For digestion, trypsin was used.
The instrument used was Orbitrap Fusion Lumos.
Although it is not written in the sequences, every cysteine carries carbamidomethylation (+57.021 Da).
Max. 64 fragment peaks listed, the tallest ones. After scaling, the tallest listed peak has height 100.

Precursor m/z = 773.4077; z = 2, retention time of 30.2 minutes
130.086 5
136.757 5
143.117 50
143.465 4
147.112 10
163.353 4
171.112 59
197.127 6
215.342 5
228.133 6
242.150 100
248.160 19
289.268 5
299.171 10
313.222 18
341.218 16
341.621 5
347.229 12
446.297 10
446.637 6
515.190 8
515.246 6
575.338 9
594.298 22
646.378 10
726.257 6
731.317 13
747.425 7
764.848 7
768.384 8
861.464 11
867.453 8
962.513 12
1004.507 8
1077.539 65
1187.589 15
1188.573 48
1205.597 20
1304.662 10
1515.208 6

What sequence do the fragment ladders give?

For the precursor at m/z 773.4077 in charge state 2+, the neutral mass is 1544.801 Da.

y ions, from the C-terminus, starting at water plus a proton (19.018):
y1 147.112: +128.094 = K
y2 248.160: +101.048 = T
y3 347.229: +99.069 = V
y4 446.297: +99.068 = V
y5 575.338: +129.041 = E
y6 646.378: +71.040 = A
y7 747.425: +101.047 = T
y8 861.464: +114.039 = N
y9 962.513: +101.049 = T
y10 1077.539: +115.026 = a mass that would fit D
y11 1205.597: +128.058 = Q
y12 1304.662: +99.065 = V
The last y ion falls 241.15 short of MH+, which corresponds to a gap (could be L/I + Q, in either order)

b ladder, starting at 1.007 for a proton, read from the N-terminus:
b2 171.112: +170.105 = a gap (could be A + V, or G + L/I, in either order)
b3 242.150: +71.038 = A
b4 341.218: +99.068 = V

These steps get as far as [gap 170.105]AVQ[gap 115.026]TNTAEVVTK, leaving the gaps open.

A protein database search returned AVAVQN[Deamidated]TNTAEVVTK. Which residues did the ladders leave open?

170.105 Da is AV, whose residues add up to 170.106.
115.026 Da is N[Deamidated], whose residues add up to 115.027.
Peptide mass: 1544.805 Da (calculated).

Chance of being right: 99%
Peak annotations:
  147.112 y1 +K
  248.160 y2 +T
  347.229 y3 +V
  446.297 y4 +V
  575.338 y5 +E
  646.378 y6 +A
  747.425 y7 +T
  861.464 y8 +N
  962.513 y9 +T
  1077.539 y10 +N[Deamidated]
  1205.597 y11 +Q
  1304.662 y12 +V
  171.112 b2 +AV
  242.150 b3 +A
  341.218 b4 +V
  130.086 y1-NH3
  1187.589 y11-H2O
  1188.573 y11-NH3
  594.298 y11-H2O^2+
  143.117 a2
  313.222 a4
  228.133 VQ internal
  299.171 AVQ internal